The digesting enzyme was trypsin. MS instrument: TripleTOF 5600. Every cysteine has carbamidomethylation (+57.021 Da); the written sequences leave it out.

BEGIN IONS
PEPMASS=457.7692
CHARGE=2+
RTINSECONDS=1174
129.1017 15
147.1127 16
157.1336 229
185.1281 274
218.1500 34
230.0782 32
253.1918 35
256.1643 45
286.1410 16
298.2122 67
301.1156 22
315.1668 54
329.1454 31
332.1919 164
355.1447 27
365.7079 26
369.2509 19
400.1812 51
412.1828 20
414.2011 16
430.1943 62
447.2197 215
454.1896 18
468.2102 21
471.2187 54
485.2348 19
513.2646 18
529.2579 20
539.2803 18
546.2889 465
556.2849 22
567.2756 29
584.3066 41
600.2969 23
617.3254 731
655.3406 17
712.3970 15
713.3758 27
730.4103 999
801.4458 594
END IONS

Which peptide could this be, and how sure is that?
{"IALAVDNAK": "confident, 99%"}

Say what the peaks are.
730.4103 -> y7; 617.3254 -> y6; 801.4458 -> y8; 546.2889 -> y5; 185.1281 -> b2; 157.1336 -> a2; 447.2197 -> y4; 332.1919 -> y3; 298.2122 -> b3; 430.1943 -> y4-NH3; 315.1668 -> y3-NH3; 400.1812 -> AVDN internal; 256.1643 -> ALA internal; 218.1500 -> y2; 230.0782 -> DN internal; 329.1454 -> VDN internal; 713.3758 -> y7-NH3; 365.7079 -> y7^2+; 600.2969 -> y6-NH3; 301.1156 -> DNA internal; 529.2579 -> y5-NH3; 369.2509 -> b4; 147.1127 -> y1; 286.1410 -> AVD internal; 129.1017 -> y1-H2O; 712.3970 -> y7-H2O

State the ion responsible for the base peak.
Ion: y7. m/z: 730.4103. Corresponds to the last 7 residues (LAVDNAK), charge 1+.